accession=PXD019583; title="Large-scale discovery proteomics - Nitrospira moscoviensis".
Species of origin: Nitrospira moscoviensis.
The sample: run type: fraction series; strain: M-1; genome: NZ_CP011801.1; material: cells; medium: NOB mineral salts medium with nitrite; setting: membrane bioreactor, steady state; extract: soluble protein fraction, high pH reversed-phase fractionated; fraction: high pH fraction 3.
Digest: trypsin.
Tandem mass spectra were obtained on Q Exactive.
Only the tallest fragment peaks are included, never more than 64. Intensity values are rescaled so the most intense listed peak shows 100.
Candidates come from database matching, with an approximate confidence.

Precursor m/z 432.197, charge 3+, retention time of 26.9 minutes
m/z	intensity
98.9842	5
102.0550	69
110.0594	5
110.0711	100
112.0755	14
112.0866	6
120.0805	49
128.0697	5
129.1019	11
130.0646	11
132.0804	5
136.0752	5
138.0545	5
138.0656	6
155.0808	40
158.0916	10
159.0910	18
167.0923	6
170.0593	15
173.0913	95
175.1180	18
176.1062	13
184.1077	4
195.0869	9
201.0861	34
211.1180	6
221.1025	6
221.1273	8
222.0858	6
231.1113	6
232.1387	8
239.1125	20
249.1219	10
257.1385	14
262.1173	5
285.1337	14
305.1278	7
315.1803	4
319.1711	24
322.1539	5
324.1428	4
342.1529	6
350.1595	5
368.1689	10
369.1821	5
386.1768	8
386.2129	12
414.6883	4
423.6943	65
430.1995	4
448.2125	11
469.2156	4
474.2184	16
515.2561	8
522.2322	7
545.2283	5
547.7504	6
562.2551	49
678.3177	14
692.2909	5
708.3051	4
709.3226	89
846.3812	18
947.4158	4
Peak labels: y1+ +R at 175.1180 | y2+ +G at 232.1387 | y3+ +S at 319.1711 | y4+ +E at 448.2125 | y5+ +N at 562.2551 | y6+ +F at 709.3226 | y7+ +H at 846.3812 | y7++ at 423.6943 | y8++ +T at 474.2184 | y9++ +F at 547.7504 | b2+ +AE at 201.0861 | y1-NH3+ at 158.0916 | y4-H2O+ at 430.1995 | y5-NH3+ at 545.2283 | y6-NH3+ at 692.2909 | y7-H2O++ at 414.6883 | a2+ at 173.0913 | int(TH-CO) at 211.1180 | int(TH-H2O) at 221.1025 | int(FT-CO) at 221.1273 | int(FT-H2O) at 231.1113 | int(TH) at 239.1125 | int(FT) at 249.1219 | int(HF-CO) at 257.1385 | int(FN) at 262.1173 | int(HF) at 285.1337 | Imm-E at 102.0550 | Imm-H at 110.0711 | Imm-R-NH3 at 112.0866 | Imm-F at 120.0805
Putative peptide: AEFTHFNESGR, near certain, 99%
Modified residues: none | Matched intensity: 73% | Cleavages seen: 9 of 10 | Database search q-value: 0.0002 | Protein: Cyclic pyranopterin monophosphate synthase (moaC, A0A0K2GAF4) | Position in protein: 2-12 | Species: Nitrospira moscoviensis | Precursor neutral mass: 1293.569 Da | Stretches of unproven order: A1-E2